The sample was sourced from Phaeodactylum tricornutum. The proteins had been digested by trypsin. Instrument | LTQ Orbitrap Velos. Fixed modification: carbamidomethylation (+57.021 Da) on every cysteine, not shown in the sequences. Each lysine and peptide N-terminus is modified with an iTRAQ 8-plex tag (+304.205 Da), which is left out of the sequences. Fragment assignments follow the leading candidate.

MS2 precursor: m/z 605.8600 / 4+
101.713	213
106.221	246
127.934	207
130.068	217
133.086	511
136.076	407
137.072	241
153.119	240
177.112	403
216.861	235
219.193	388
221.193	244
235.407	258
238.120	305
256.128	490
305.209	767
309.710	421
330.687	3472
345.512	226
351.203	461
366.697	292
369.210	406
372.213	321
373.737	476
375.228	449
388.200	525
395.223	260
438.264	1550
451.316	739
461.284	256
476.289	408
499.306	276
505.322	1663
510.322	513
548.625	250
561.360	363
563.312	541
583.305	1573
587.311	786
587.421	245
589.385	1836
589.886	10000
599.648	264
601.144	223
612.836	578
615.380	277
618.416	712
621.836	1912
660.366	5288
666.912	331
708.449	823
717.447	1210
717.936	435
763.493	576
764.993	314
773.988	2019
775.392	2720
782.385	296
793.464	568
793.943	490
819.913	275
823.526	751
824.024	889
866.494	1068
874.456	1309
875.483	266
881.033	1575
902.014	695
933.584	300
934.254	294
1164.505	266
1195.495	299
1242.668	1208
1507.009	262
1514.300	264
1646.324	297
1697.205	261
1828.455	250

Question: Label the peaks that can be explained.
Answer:
mz,ion
375.228,y3 +SIR
563.312,y5 +ST
660.366,y6 +P
330.687,y6²⁺
775.392,y7 +D
388.200,y7²⁺
874.456,y8 +V
1242.668,y12
621.836,y12²⁺
866.494,y14²⁺ +GK
902.014,y15²⁺ +A
505.322,b2 +SL
618.416,b3 +L
589.886,b6²⁺ +AGK
717.447,b9²⁺ +PGT
773.988,b10²⁺ +L
823.526,b11²⁺ +V
881.033,b12²⁺ +D
612.836,y12-H2O²⁺
708.449,b9-H2O²⁺
764.993,b10-H2O²⁺
238.120,internal PGT-H2O
256.128,internal PGT
369.210,internal PGTL
561.360,internal AGK
583.305,internal PGTLVD
305.209,cleaved tag
824.024,b11²⁺ 13C

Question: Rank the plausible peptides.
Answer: SLLAGKPGTLVDPSTSIR
P(correct): 0.99

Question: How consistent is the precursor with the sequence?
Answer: Error -6.2 ppm vs. calculated m/z 605.8638.

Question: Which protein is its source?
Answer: Myosin 29 (C6JVY2), residues 1972 to 1989.